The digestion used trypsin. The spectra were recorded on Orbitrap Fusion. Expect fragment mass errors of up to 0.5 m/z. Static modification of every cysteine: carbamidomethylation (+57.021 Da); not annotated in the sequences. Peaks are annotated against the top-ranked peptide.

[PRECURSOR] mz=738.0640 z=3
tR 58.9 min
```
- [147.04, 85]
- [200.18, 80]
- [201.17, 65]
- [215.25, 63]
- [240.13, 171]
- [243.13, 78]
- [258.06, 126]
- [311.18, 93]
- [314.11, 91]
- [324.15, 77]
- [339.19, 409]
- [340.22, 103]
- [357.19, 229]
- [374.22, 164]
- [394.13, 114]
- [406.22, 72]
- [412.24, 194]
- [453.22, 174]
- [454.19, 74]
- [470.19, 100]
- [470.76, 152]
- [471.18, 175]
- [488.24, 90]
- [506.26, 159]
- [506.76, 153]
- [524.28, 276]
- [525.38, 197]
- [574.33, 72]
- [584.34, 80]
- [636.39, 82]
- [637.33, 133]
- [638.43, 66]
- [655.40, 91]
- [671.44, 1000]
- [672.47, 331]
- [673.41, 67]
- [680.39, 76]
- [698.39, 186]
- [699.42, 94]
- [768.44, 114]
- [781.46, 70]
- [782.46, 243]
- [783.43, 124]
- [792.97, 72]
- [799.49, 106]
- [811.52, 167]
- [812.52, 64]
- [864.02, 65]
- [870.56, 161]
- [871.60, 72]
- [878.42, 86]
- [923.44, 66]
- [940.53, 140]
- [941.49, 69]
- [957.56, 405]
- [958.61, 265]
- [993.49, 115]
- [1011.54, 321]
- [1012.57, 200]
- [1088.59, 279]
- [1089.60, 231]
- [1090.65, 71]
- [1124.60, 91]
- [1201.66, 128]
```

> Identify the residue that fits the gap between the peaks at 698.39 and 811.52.
They sit 113.13 apart, and that matches leucine or isoleucine (L/I) (residue mass 113.08).

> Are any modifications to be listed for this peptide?
No, nothing to report.

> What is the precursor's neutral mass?
Result 2211.170 Da; calc: (m/z − 1.00728) × 3.

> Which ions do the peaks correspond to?
y1 (147.04), y3 (374.22), y5 (574.33), y6 (671.44), y7 (799.49), y8 (870.56), y9 (957.56), y10 (1088.59), y11 (1201.66), y12^2+ (637.33), b2 (258.06), b3 (357.19), b4 (488.24), b6 (698.39), b7 (811.52), b7^2+ (406.22), b8 (940.53), b9 (1011.54), b10 (1124.60), y2-NH3 (243.13), y7-H2O (781.46), y7-NH3 (782.46), b2-H2O (240.13), b3-H2O (339.19), b4-H2O (470.19), b4-NH3 (471.18), b6-H2O (680.39), b8-NH3 (923.44), b9-H2O (993.49), y6 M+1 (672.47), b6 M+1 (699.42), y7-NH3 M+1 (783.43), b7 M+1 (812.52), y8 M+1 (871.60), b8 M+1 (941.49), y9 M+1 (958.61), b9 M+1 (1012.57), y10 M+1 (1089.60)

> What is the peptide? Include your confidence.
EQVMPLLEAIMSAQPTVNIK 0.99